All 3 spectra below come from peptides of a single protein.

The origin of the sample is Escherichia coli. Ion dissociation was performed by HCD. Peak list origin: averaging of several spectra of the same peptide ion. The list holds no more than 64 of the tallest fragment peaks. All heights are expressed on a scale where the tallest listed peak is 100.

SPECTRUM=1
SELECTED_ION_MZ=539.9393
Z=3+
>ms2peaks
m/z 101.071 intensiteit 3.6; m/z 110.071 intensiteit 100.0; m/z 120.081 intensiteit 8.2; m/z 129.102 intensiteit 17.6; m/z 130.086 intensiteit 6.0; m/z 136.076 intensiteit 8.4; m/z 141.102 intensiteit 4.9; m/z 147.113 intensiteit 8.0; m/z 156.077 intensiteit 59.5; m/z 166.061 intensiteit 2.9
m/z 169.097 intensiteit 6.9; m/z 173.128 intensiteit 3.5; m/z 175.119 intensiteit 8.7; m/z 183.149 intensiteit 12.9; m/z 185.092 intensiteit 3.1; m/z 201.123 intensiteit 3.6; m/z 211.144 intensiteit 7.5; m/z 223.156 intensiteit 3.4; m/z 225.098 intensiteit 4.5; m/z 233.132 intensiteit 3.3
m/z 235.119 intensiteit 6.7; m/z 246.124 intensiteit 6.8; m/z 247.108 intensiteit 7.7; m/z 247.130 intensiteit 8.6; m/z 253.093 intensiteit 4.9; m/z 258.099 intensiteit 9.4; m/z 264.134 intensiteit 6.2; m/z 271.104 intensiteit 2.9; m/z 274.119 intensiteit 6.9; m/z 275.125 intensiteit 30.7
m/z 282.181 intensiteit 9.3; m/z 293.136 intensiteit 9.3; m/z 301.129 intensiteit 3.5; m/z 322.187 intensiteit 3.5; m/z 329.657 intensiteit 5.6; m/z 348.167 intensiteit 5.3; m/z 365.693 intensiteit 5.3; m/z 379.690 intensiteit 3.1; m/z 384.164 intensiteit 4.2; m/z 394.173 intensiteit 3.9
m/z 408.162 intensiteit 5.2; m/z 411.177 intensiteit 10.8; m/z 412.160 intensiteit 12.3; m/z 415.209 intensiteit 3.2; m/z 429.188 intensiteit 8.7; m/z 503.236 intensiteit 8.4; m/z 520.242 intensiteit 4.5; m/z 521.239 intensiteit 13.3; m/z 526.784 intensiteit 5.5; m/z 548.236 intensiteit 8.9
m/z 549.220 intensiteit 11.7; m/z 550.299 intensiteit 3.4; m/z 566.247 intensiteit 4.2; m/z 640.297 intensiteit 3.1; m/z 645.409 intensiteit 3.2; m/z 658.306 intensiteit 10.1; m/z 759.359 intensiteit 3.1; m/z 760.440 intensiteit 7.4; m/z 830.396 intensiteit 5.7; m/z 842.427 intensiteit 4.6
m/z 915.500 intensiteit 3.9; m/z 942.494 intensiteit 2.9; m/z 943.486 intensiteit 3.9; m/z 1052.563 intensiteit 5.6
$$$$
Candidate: QYHHPLAIHLDHH
Estimated probability: 99%
Labelled peaks: 101.071 a1, 110.071 imm H, 136.076 imm Y, 156.077 y1, 183.149 internal-PL-28, 211.144 internal-PL, 225.098 internal-DH-28, 235.119 internal-HP, 253.093 internal-DH, 264.134 a2, 274.119 b2-18, 275.125 y2-18, 282.181 internal-PLA, 293.136 y2, 301.129 internal-YH, 322.187 internal-AIH, 329.657 y5(2+), 379.690 b6-18(2+), 408.162 y3, 411.177 b3-18, 412.160 b3-17, 415.209 b7-18(2+), 429.188 b3, 503.236 y4-18, 526.784 y9(2+), 548.236 b4-18, 549.220 b4-17, 566.247 b4, 640.297 y5-18, 645.409 internal-PLAIHL, 658.306 y5, 759.359 b6-17, 830.396 b7-17, 842.427 y7, 942.494 b8-18, 943.486 b8-17, 1052.563 y9

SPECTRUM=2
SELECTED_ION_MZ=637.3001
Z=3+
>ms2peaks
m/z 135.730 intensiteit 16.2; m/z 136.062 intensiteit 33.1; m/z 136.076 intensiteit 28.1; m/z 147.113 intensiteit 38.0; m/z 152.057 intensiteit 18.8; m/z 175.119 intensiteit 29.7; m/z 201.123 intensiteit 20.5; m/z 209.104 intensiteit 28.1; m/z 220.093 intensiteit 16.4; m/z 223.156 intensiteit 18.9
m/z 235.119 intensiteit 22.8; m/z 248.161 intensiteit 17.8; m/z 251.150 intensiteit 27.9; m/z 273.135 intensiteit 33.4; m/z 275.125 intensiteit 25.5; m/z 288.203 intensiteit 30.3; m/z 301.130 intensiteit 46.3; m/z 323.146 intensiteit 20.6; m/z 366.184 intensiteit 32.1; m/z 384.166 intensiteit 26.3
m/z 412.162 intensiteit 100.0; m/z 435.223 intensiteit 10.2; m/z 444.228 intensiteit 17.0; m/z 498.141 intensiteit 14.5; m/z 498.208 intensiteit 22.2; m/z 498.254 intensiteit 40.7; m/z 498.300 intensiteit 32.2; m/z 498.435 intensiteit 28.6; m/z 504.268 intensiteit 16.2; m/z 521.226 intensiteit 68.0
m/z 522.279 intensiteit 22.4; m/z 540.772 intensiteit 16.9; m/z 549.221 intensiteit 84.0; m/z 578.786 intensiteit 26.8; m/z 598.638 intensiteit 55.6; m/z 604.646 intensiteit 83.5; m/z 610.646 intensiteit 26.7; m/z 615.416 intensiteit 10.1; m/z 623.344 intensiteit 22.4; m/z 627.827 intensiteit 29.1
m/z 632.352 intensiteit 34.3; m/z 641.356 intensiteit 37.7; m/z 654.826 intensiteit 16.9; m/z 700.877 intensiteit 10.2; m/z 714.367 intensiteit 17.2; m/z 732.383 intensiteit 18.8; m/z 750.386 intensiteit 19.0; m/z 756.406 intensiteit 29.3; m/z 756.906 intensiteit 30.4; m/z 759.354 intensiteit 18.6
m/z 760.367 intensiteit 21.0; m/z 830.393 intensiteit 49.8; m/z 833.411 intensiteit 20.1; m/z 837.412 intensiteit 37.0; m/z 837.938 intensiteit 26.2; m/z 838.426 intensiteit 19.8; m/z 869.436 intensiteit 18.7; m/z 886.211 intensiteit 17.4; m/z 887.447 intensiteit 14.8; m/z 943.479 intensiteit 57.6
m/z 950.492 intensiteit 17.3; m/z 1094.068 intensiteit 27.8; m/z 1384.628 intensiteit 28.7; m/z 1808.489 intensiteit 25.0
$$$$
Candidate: Q(pyro)YHHPLAIH(ph)LDHHTK
Estimated probability: 99%
Labelled peaks: 136.076 imm Y, 147.113 y1, 248.161 y2, 366.184 internal-LDH, 384.166 a3, 412.162 b3, 504.268 y4-18, 521.226 a4, 522.279 y4, 549.221 b4, 604.646 parent-98(3+), 732.383 y6-18, 750.386 y6, 759.354 b6, 830.393 b7, 943.479 b8

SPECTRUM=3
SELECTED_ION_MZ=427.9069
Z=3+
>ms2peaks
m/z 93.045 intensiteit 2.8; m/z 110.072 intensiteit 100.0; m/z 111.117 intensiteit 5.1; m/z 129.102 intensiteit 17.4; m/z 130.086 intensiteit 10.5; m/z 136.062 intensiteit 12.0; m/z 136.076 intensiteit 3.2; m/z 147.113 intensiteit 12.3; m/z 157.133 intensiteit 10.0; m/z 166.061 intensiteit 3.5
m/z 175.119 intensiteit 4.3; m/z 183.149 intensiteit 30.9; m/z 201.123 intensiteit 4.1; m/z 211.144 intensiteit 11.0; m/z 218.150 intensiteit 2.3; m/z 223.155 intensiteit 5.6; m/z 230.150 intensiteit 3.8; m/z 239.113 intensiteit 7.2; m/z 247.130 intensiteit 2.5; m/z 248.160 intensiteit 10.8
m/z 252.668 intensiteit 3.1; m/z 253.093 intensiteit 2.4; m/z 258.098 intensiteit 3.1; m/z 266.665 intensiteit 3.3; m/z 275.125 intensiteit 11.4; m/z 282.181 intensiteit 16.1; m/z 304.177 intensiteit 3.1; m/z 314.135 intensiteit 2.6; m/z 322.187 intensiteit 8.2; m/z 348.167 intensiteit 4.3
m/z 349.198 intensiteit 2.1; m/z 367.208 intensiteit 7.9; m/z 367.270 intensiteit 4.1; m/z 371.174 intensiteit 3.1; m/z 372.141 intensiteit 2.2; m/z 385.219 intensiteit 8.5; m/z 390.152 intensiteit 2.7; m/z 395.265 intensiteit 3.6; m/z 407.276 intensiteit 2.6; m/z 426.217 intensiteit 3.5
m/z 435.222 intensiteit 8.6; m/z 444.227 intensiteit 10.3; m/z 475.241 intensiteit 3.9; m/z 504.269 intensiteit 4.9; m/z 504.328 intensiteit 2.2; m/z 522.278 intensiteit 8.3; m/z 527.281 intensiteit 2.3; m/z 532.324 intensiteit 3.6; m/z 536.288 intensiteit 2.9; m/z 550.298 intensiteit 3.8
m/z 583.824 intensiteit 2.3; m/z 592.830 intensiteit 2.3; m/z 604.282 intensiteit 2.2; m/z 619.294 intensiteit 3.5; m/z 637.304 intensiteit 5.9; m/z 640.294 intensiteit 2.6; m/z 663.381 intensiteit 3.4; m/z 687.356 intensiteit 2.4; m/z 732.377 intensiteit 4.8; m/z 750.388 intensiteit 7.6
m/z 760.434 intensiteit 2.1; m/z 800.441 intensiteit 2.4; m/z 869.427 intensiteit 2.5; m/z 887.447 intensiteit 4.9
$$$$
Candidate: PLAIHLDHHTK
Estimated probability: 99%
Labelled peaks: 110.072 imm H, 129.102 y1-18, 130.086 y1-17, 147.113 y1, 183.149 a2, 211.144 b2, 230.150 y2-18, 239.113 internal-HT, 247.130 internal-HH-28, 248.160 y2, 253.093 internal-DH, 266.665 b5(2+), 275.125 internal-HH, 282.181 b3, 322.187 internal-AIH, 367.208 y3-18, 367.270 a4, 385.219 y3, 390.152 internal-DHH, 395.265 b4, 435.222 y7-18(2+), 444.227 y7(2+), 504.269 y4-18, 504.328 a5, 522.278 y4, 527.281 y9-18(2+), 532.324 b5, 536.288 y9(2+), 583.824 y10-18(2+), 592.830 y10(2+), 619.294 y5-18, 637.304 y5, 732.377 y6-18, 750.388 y6, 760.434 b7, 887.447 y7

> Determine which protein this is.
D-tagatose-1,6-bisphosphate aldolase subunit GatY (gatY, P0C8J6).

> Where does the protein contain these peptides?
QYHHPLAIHLDHH (72-84), QYHHPLAIHLDHHTK (72-86), PLAIHLDHHTK (76-86).

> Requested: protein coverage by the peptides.
Sequence coverage: 15/284 residues, 5%.